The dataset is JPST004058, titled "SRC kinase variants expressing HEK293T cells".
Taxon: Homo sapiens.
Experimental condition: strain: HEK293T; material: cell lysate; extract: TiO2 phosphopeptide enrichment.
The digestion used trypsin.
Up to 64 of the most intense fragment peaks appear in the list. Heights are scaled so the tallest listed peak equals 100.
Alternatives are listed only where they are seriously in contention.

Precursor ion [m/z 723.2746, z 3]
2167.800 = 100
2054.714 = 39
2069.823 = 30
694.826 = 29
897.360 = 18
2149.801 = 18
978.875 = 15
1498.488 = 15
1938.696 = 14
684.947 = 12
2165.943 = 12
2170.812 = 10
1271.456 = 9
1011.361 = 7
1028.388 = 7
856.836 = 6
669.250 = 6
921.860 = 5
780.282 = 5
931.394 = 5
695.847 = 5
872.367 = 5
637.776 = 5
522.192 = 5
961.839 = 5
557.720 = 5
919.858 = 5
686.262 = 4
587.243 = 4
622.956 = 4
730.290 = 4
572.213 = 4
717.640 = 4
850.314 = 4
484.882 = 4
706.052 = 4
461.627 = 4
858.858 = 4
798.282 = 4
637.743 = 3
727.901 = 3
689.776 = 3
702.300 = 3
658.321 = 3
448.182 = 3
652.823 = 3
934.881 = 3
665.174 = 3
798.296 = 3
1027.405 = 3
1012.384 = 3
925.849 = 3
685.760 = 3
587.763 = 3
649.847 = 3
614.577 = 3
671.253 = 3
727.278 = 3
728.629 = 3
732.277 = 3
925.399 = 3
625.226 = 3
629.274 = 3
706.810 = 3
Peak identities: 669.250 [y5+], 798.296 [y6+], 897.360 [y7+], 2054.714 [y16+], 1011.361 [b8+], 1271.456 [b10+], 685.760 [b11++], 522.192 [y4-H2O+], 780.282 [y6-H2O+], 856.836 [y14-H3PO4++], 961.839 [y15-NH3++], 978.875 [y16-H3PO4++], 587.243 [b10-H3PO4++], 2167.800 [prec+], 686.262 [b11++ iso1]
Top candidate: IDENS[Phospho]DKEMEVEES[Phospho]PEK (confidence 90%)
Modified residues: phosphorylation on S5 and phosphorylation on S14
Formula: C81H132N20O43P2S
Precursor mass error: +3.1 ppm
Cleavages seen: 5 of 16
Organism: Homo sapiens
Measured neutral mass: 2166.802 Da
Order not shown by the fragments: D2-E8, M9-E10, E13-K17